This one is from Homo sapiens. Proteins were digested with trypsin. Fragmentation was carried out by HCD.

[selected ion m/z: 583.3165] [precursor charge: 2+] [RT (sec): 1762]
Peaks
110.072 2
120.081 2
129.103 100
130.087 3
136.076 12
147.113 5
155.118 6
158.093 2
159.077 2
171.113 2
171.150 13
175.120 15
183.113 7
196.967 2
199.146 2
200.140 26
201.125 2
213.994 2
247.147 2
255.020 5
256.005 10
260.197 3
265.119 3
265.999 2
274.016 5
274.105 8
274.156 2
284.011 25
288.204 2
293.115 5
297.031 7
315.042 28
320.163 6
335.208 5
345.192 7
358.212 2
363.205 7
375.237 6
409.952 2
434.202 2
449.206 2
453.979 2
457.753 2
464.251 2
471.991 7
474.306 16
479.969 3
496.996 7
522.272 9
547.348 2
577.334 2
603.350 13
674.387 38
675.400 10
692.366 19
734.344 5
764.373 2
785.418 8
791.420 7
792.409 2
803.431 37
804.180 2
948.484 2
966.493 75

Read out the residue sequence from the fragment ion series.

The neutral mass is 1164.618 Da for the 2+ precursor at m/z 583.3165.

y ladder from the C-terminus, baseline water + proton = 19.018:
y1 175.120: +156.102 = R
y2 288.204: +113.084 = L/I
y3 375.237: +87.033 = S
y4 474.306: +99.069 = V
y5 603.350: +129.044 = E
y6 674.387: +71.037 = A
y7 803.431: +129.044 = E
y8 966.493: +163.062 = Y
Difference between MH+ and the last y ion: 199.13 = a gap, perhaps A + K

b-ion ladder, read starting at the N-terminus, from a single proton (1.007):
b2 200.140: +199.133 = a gap, perhaps A + K
b3 363.205: +163.065 = Y

From these steps alone: <gap 199.133>YEAEVSLR. Any L could be I.

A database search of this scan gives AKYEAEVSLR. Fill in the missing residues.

AK weighs 199.132, for the gap of 199.133.
The whole peptide comes to 1164.614 Da, against 1164.618 measured.

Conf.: secure
Assignments:
- 136.08: imm Y
- 158.09: y1-NH3
- 175.12: y1
- 183.11: b2-NH3
- 200.14: b2
- 201.13: internal SL
- 265.12: internal YE-CO
- 288.20: y2
- 293.12: internal YE
- 335.21: a3
- 345.19: b3-H2O
- 358.21: y3-NH3
- 363.21: b3
- 375.24: y3
- 474.31: y4
- 603.35: y5
- 674.39: y6
- 785.42: y7-H2O
- 803.43: y7
- 948.48: y8-H2O
- 966.49: y8